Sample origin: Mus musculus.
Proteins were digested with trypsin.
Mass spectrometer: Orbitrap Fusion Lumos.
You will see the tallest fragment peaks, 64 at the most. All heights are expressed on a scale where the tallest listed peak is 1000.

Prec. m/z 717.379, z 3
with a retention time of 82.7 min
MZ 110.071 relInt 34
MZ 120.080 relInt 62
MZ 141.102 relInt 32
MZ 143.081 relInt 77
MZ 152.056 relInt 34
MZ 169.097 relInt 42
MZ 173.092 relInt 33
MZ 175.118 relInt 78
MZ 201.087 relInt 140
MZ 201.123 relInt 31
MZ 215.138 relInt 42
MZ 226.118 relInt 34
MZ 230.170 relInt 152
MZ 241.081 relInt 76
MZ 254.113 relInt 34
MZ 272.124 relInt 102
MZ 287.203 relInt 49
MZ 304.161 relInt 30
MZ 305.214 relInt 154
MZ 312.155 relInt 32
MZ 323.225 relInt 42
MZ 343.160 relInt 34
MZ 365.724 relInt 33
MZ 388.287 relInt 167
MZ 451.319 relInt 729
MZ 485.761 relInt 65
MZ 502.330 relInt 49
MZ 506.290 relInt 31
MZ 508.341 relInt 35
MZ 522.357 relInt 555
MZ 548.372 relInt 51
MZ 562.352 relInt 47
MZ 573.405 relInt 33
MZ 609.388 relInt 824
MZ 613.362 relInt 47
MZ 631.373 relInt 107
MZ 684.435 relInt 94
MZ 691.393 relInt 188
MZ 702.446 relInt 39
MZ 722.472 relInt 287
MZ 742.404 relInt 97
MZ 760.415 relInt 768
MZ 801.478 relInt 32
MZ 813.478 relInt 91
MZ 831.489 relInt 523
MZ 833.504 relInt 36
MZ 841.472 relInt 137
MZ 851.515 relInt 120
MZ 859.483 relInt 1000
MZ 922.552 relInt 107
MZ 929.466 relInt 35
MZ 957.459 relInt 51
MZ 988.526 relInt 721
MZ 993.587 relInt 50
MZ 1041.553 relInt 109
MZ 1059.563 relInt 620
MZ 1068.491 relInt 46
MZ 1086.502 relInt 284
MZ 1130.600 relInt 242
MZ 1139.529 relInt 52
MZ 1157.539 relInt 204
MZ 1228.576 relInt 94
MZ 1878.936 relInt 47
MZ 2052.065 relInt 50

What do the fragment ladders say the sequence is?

The precursor ion at m/z 717.379 carries charge 3+, so its neutral mass is 2149.115 Da.

The y series goes from the C-terminus, and its starting value is water plus a proton (19.018):
y1 451.319: +432.301 = K(+304.21)
y2 522.357: +71.038 = A
y3 609.388: +87.031 = S
y4 722.472: +113.084 = L/I
y5 851.515: +129.043 = E
y6 922.552: +71.037 = A
y7 993.587: +71.035 = A
What remains between the final y ion and the whole peptide (MH+)? 1156.54 = a gap of unknown composition

With a proton (1.007) as the starting point, the b ladder from the N-terminus reads:
b? 691.393: +690.386 = a gap of unknown composition
b? 957.459: +266.066 = a gap of unknown composition
b? 1086.502: +129.043 = E
b? 1157.539: +71.037 = A
b? 1228.576: +71.037 = A

Combined: <690.386><266.066>EAAAELSAK[TMTpro]. These steps give only the mass of each gap. Read L as L or I.

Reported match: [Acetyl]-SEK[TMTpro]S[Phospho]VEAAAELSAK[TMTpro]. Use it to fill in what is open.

690.386 = [Acetyl]-SEK[TMTpro] (calculated 690.387)
266.066 = S[Phospho]V (calculated 266.067)
Whole peptide: calculated 2149.116 Da, measured 2149.115.

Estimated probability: 0.95
Labelled peaks: b5-98 at 859.48, y3 at 609.39, b4-98 at 760.42, y1 at 451.32, b6-98 at 988.53, b7-98 at 1059.56, y2 at 522.36, y4 at 722.47, b6 at 1086.50, b8-98 at 1130.60, b7 at 1157.54, b3 at 691.39, whole tag at 305.21, internal EA at 201.09, y5 at 851.52, y6 at 922.55, internal EAA at 272.12, b8 at 1228.58, internal AA at 143.08, b2-18 at 241.08, b7-18 at 1139.53, b5 at 957.46, y7 at 993.59, internal EK[TMTpro] at 562.35, b6-18 at 1068.49, y5-18 at 833.50, a5 at 929.47, internal EAAA at 343.16, internal EAA-18 at 254.11, internal EA-28 at 173.09, internal LS at 201.12